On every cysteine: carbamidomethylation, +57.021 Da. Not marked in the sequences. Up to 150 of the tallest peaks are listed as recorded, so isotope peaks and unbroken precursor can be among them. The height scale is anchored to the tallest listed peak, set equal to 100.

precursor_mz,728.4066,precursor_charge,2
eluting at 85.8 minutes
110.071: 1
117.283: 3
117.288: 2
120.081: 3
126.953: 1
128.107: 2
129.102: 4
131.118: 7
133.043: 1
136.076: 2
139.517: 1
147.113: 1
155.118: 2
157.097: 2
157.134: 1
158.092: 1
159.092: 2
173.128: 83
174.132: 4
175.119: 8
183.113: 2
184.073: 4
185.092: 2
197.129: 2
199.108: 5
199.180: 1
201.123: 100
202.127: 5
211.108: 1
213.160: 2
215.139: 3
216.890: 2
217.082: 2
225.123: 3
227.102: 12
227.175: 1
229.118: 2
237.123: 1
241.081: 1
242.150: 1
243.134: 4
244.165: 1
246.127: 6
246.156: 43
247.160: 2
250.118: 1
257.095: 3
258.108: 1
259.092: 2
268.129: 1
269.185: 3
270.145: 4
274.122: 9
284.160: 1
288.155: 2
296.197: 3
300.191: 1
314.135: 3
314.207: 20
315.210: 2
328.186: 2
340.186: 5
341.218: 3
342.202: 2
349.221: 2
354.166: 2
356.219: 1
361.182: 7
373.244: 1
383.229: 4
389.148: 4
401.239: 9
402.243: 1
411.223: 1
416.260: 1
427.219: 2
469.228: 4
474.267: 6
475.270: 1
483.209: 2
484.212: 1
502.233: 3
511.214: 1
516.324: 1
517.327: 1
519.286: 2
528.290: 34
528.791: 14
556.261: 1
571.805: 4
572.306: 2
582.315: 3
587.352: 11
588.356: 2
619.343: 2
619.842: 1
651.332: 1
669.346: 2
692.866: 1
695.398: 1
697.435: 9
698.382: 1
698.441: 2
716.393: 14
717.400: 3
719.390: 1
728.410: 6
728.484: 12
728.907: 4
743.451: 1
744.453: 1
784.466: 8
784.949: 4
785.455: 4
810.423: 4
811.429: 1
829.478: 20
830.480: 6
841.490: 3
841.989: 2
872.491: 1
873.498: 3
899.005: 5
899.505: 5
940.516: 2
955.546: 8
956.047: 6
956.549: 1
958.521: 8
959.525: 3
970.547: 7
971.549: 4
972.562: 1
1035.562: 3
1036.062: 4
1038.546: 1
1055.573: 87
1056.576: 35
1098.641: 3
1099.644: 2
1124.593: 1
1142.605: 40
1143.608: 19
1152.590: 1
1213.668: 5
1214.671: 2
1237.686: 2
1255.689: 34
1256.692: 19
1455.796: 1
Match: TVLSPELELIDAR (prob. 99%)
Modifications: none | Chemical formula: C64H110N16O22 | Bonds covered: 11 of 12 | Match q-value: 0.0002 | Source protein: Amphiphysin (A0A0F7SMS8) | Protein positions: 203-215 | Neutral mass: 1454.799 Da | Order taken from the database: T1-V2
Assigned peaks:
ion	m/z
b2	201.123
y9	1055.573
a2	173.128
y2	246.156
y10	1142.605
y9 13C	1056.576
y9 2+	528.290
y11	1255.689
b3	314.207
y7	829.478
y11 13C	1256.692
y10 13C	1143.608
y9 2+ 13C	528.791
y6	716.393
int. PE	227.102
y5	587.352
b4	401.239
y8	958.521
y1	175.119
y3	361.182
precursor 2+	728.410
y4	474.267
y7 13C	830.480
int. PE-CO	199.108
b2 13C	202.127
int. PEL	340.186
a2 13C	174.132
b4-H2O	383.229
y10 2+	571.805
int. PELE	469.228
int. EL	243.134
precursor 2+ 13C	728.907
b3-H2O	296.197
y8 13C	959.525
int. SPE	314.135
y6 13C	717.400
int. PELEL	582.315
int. EL-CO	215.139
int. EL-H2O	225.123
int. SP	185.092
y2 13C	247.160
int. LSPE	427.219
y5 13C	588.356
b2-H2O	183.113
y11-H2O	1237.686
int. SP-CO	157.097
int. ID	229.118
y10 2+ 13C	572.306
y9-H2O 2+	519.286
y11-H2O 2+	619.343
int. VL	213.160
b3 13C	315.210
y8-H2O	940.516
int. LID	342.202
y11-H2O 2+ 13C	619.842
y4 13C	475.270
int. LI	227.175
int. LEL	356.219
int. LI-CO	199.180
y10-H2O	1124.593
b4 13C	402.243
y9-NH3	1038.546
a4	373.244
int. PELELI	695.398
precursor	1455.796
int. VLS	300.191
y6-H2O	698.382
y1-NH3	158.092

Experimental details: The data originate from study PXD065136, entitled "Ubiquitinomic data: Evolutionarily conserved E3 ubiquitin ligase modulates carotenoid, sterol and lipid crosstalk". Organism of origin: Phaffia rhodozyma. Sample conditions: strain: CBS 6938; genotype: wild type; material: cells; time: 12 h culture; extract: K-ε-GG ubiquitin remnant peptide enrichment. The digest was prepared with trypsin. Instrument: Q Exactive HF-X (fragmentation by HCD).